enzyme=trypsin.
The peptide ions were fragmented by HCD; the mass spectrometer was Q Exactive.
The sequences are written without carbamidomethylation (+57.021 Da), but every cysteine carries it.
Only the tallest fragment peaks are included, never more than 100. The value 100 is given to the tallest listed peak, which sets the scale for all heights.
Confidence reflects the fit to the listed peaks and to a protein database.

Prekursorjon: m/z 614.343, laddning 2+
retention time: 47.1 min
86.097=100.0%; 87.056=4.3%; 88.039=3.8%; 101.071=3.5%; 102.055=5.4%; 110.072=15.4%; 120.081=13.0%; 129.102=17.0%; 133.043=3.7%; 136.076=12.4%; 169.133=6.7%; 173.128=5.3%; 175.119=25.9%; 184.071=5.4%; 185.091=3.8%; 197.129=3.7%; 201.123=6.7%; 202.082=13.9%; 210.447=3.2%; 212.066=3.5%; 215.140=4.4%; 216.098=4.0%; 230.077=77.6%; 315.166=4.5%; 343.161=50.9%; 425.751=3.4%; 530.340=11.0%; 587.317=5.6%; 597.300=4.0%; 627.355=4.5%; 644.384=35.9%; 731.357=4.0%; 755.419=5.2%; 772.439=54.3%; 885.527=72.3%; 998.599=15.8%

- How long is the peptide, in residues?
  9 amino acid residues.

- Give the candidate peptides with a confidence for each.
  NDILQNLK[GG]R
Estimated probability: 99%

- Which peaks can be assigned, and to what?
  86.097 immonium L/I; 87.056 a(1); 88.039 immonium D; 101.071 immonium Q; 175.119 y(1); 202.082 a(2); 212.066 b(2)-H2O; 230.077 b(2); 315.166 a(3); 343.161 b(3); 530.340 y(3); 627.355 y(4)-NH3; 644.384 y(4); 755.419 y(5)-NH3; 772.439 y(5); 885.527 y(6)

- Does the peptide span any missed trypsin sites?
  No missed cleavages.

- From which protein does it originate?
  Zinc finger SWIM domain-containing protein 8 (Zswim8, Q3UHH1), residues 1804 to 1812.